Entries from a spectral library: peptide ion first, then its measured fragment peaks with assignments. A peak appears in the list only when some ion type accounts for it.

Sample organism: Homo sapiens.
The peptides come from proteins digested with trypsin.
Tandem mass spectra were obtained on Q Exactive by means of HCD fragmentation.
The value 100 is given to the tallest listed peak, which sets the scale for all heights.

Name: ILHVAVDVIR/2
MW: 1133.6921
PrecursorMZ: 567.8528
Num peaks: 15
86.10 100 imm(L/I)
110.07 85 imm(H)
175.12 34 y1
199.18 15 a2
209.14 25 internal HV-CO
237.14 20 internal HV
251.15 11 internal LH
288.20 28 y2
364.23 30 b3
387.27 17 y3
454.77 32 y8²⁺
601.37 8 y5
672.40 58 y6
771.47 44 y7
908.53 15 y8
Certainty: 0.99